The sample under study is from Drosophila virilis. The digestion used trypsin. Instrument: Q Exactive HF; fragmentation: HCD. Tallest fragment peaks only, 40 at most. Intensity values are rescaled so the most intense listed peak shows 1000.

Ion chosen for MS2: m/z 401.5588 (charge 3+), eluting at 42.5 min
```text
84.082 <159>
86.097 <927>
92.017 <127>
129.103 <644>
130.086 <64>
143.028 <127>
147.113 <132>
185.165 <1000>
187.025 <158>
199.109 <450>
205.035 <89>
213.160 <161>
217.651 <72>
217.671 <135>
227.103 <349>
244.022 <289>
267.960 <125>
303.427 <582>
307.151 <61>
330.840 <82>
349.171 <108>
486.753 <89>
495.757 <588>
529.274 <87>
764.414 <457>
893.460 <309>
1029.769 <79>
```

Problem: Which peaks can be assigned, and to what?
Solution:
y1+ +K 147.11
y3+ +SD 349.17
y7+ 764.41
y8+ +E 893.46
y9++ +P 495.76
y9+++ 330.84
b2+ +VL 213.16
y1-H2O+ 129.10
y1-NH3+ 130.09
y9-H2O++ 486.75
a2+ 185.17
internal PE-CO 199.11
internal PE 227.10
K-NH3 immonium 84.08
L/I immonium 86.10

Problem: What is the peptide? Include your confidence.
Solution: VLPESSIKSDK, secure, 99%